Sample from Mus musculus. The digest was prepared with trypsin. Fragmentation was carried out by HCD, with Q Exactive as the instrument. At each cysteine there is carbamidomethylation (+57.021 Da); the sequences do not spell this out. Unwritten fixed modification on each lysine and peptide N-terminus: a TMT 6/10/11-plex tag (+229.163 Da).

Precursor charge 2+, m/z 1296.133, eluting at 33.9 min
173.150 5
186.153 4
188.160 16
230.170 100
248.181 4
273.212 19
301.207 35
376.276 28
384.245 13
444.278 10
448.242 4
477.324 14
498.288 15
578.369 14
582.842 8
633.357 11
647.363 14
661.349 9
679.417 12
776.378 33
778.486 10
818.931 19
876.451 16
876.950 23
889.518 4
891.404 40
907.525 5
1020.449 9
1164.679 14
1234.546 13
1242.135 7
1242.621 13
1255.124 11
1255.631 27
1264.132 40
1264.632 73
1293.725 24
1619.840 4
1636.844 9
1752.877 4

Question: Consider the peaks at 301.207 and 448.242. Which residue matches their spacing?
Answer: That is a gap of 147.035, so it matches methionine (M) with oxidation (residue mass 147.035).

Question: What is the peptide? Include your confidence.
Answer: AM(ox)NYDDEVDETREVTTTK (prob. 99%)

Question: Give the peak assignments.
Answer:
230.170: whole tag
273.212: a1
301.207: b1
376.276: y1
384.245: b2-CH4SO
448.242: b2
477.324: y2
498.288: b3-CH4SO
578.369: y3
647.363: y9²⁺
661.349: b4-CH4SO
679.417: y4
776.378: b5-CH4SO
778.486: y5
818.931: y12²⁺
876.451: y13²⁺
876.950: y13²⁺ isotope
889.518: y6-H2O
891.404: b6-CH4SO
907.525: y6
1020.449: b7-CH4SO
1164.679: y8
1234.546: b9-CH4SO
1264.132: prec-CH4SO²⁺
1264.632: prec-CH4SO²⁺ isotope
1293.725: y9
1619.840: y12-NH3
1636.844: y12

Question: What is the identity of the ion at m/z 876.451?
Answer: What appears at m/z 876.451 is y13²⁺, namely the last 13 residues (DEVDETREVTTTK), charge 2+.